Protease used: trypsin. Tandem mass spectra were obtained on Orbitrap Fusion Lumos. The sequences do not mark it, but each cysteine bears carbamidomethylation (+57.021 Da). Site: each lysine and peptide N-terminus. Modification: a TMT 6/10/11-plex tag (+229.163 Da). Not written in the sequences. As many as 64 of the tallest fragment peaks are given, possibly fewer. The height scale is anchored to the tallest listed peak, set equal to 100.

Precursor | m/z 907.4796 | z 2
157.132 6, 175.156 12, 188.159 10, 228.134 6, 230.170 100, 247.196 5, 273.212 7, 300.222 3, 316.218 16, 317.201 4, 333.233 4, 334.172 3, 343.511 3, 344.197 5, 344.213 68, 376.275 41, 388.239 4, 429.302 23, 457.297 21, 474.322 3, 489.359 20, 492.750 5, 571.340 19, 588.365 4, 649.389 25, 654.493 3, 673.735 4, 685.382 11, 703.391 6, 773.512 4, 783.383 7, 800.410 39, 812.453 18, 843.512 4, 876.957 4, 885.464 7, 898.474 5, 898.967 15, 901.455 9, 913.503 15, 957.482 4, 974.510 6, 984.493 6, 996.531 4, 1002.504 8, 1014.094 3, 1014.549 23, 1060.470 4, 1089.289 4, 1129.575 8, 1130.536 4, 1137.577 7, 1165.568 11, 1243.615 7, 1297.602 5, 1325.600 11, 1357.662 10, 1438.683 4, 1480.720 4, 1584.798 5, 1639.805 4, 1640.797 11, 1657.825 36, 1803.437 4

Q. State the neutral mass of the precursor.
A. Taking the proton mass 1.00728 off the m/z and then multiplying by 2 gives 1812.945 Da.

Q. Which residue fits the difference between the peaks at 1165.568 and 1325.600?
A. The interval measures 160.032 and matches cysteine (C) with carbamidomethylation, residue mass 160.031.

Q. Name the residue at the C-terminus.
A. Lysine, symbol K.

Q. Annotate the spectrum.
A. 376.28 -> y1 +K | 489.36 -> y2 +I | 649.39 -> y3 +C | 812.45 -> y4 +Y | 913.50 -> y5 +T | 1014.55 -> y6 +T | 1129.58 -> y7 +D | 1243.62 -> y8 +N | 1357.66 -> y9 +N | 344.21 -> b1 +N | 457.30 -> b2 +I | 571.34 -> b3 +N | 685.38 -> b4 +N | 800.41 -> b5 +D | 901.46 -> b6 +T | 1002.50 -> b7 +T | 1165.57 -> b8 +Y | 1325.60 -> b9 +C | 1438.68 -> b10 +I | 996.53 -> y6-H2O | 783.38 -> b5-NH3 | 984.49 -> b7-H2O | 316.22 -> a1 | 429.30 -> a2 | 974.51 -> a7 | 1137.58 -> a8 | 1297.60 -> a9 | 898.47 -> precursor-H2O^2 | 898.97 -> precursor-NH3^2 | 228.13 -> internal IN | 230.17 -> intact tag

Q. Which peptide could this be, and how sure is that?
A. NINNDTTYCIK
Certainty: high
Competing matches: n/a